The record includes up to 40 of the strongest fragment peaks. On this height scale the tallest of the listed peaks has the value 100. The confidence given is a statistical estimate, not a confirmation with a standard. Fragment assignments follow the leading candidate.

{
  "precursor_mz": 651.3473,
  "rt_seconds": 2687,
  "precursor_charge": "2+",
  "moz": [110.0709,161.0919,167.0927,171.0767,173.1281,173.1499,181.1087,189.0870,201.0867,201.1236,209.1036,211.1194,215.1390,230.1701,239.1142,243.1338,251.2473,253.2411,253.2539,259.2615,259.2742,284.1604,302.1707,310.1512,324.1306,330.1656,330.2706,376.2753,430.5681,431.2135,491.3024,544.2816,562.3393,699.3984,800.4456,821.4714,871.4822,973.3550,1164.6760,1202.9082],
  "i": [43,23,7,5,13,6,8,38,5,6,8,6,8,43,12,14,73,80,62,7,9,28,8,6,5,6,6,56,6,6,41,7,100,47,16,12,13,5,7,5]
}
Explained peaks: 376.28 (y1) | 491.30 (y2) | 562.34 (y3) | 699.40 (y4) | 800.45 (y5) | 871.48 (y6) | 189.09 (b2) | 302.17 (b3) | 431.21 (b4) | 171.08 (b2-18) | 284.16 (b3-18) | 161.09 (a2) | 173.13 (int(SI-28)) | 181.11 (int(HA-28)) | 201.09 (int(EA)) | 201.12 (int(SI)) | 209.10 (int(HA)) | 211.12 (int(TH-28)) | 215.14 (int(IE-28)) | 239.11 (int(TH)) | 243.13 (int(IE)) | 310.15 (int(ATH)) | 324.13 (int(HAD)) | 330.17 (int(SIE)) | 110.07 (immonium H) | 230.17 (tag ion)
Top hit: TSIEATHADK(+229.16)
Posterior probability: 0.99
Mods: a TMT 6/10/11-plex tag on K10 | Molecular formula: C52[13C]4H93N14[15N]O20 | Error: -1.9 ppm | Share of listed intensity explained: 66% | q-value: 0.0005 | Protein match: Uncharacterized protein (MGAL_10B092382B, A0A8B6HP92) | Position in protein: 934-943 | Species: Mytilus galloprovincialis | Order taken from the database: T1-S2

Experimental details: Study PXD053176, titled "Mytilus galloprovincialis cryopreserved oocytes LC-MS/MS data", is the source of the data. Species sampled: Mytilus galloprovincialis. The sample: material: oocytes; multiplexed conditions: seawater control, DMSO 1.5 M, ethylene glycol 1.5 M, each cryoprotectant with flash freezing or monitored slow freezing; fraction: 3. The digestion used trypsin. For these measurements the instrument was LTQ Orbitrap Elite.